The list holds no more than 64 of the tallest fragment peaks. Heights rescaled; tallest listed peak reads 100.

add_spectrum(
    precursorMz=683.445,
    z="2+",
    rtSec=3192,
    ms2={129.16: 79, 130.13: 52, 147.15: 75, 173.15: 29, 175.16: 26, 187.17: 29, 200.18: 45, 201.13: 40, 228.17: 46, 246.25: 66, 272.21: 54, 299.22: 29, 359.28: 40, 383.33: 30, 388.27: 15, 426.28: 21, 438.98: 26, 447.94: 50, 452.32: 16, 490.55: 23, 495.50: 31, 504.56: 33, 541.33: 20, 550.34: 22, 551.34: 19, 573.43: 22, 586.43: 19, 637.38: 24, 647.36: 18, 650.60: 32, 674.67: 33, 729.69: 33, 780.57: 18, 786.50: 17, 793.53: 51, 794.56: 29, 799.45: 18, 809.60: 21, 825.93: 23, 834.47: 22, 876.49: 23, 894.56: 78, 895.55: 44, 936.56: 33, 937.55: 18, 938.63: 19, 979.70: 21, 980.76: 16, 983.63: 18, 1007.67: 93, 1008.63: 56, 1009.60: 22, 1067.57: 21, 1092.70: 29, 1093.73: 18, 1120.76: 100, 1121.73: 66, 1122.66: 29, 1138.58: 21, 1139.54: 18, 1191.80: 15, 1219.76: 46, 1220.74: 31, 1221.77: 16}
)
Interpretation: LLRPVVDTILVK
Confidence: 99%
Modified residues: none; Calculated monoisotopic mass: 1364.8755 Da; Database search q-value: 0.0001; Organism: Mus musculus
What each peak is:
y1-H2O: 129.16
y1: 147.15
y2-H2O: 228.17
y2: 246.25
y3: 359.28
b3: 383.33
b8 2+: 447.94
a4: 452.32
b9 2+: 504.56
y5: 573.43
precursor-H2O 2+: 674.67
b7: 793.53
b7 isotope: 794.56
b8-H2O: 876.49
b8: 894.56
b8 isotope: 895.55
a9: 979.70
y9: 983.63
b9: 1007.67
b9 isotope: 1008.63
a10: 1092.70
b10: 1120.76
b10 isotope: 1121.73
a11: 1191.80
b11: 1219.76
b11 isotope: 1220.74

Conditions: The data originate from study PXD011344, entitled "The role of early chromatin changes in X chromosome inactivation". Sample origin: Mus musculus. Recorded for this sample: strain: TX1072 female embryonic stem cell line or derived clone; material: embryonic stem cell nuclear extract; extract: anti-FLAG immunoprecipitation, on-bead digest. Proteins were cut into peptides with trypsin. Instrument = Orbitrap Fusion; fragmentation = HCD. Fragments were measured at unit resolution, so match them within 0.5 m/z.